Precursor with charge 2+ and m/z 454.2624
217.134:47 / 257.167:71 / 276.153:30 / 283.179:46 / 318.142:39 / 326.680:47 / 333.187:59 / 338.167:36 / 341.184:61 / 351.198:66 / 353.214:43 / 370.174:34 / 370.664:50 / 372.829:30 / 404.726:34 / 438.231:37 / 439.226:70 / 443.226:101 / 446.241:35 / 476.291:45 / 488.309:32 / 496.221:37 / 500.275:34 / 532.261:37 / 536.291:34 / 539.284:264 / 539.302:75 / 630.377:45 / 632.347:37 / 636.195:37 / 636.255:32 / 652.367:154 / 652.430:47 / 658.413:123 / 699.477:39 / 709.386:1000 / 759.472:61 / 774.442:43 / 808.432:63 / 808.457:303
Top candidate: VVGLTSFGK
Assignment confidence: 99%
Mass error: -7.9 ppm
Share of listed intensity explained: 53%
Protein match: Carboxy-terminal processing protease (CCNA_03548, A0A0H3CF90)
Protein positions: 311-319
Taxon: Caulobacter vibrioides
Order taken from the database: F7-K9
Ions assigned: y3 = 351.198; y4 = 438.231; y5 = 539.284; y6 = 652.367; y7 = 709.386; y8 = 808.457; y8++ = 404.726

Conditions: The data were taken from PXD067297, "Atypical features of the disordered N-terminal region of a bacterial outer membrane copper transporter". Species of origin: Caulobacter vibrioides NA1000. Conditions of this sample: strain: NA1000; medium: PYE. The digest was prepared with trypsin. These spectra were measured on timsTOF Pro.